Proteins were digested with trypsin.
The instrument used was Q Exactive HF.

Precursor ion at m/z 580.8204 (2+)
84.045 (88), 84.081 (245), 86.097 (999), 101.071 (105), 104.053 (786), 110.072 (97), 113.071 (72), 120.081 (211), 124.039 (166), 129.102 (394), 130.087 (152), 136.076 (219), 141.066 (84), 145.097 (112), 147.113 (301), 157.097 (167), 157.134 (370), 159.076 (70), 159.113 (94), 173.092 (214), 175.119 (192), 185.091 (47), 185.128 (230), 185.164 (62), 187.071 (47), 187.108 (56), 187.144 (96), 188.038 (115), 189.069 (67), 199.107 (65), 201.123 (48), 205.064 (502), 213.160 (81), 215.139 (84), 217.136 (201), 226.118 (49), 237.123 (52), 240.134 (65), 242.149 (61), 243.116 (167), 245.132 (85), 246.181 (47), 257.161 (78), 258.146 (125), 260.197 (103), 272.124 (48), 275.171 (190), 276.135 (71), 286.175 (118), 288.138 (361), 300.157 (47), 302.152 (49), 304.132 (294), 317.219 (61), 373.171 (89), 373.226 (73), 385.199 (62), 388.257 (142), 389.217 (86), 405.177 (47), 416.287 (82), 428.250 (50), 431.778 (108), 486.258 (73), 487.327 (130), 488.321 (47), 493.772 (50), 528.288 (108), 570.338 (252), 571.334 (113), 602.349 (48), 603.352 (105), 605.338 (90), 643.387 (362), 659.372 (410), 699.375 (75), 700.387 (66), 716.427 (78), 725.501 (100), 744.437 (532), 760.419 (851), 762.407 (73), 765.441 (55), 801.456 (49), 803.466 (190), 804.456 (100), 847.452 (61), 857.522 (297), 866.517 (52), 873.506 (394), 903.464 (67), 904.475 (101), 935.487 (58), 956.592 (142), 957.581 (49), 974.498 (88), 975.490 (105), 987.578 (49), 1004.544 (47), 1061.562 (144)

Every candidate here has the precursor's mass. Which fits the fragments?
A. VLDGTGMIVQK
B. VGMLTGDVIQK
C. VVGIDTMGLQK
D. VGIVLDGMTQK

VGMLTGDVIQK (B). Counting the matched b and y ions gives 6 for A, 12 for B, 4 for C and 5 for D.

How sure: 0.99
Identified fragments:
86.097  imm(L/I)
760.419  y7
104.053  imm(M)
659.372  y6
129.102  a2
873.506  y8
288.138  b3
147.113  y1
84.081  imm(K-NH3)
275.171  y2
157.097  b2
130.087  y1-NH3
1061.562  y10
388.257  y3
487.327  y4
258.146  y2-NH3
101.071  imm(Q)
373.171  int(TGDV)
84.045  imm(Q-NH3)
257.161  y2-H2O
428.250  y8-H2O^2+
493.772  y9-H2O^2+
302.152  int(GML)
602.349  y5
272.124  int(GDV)
1004.544  y9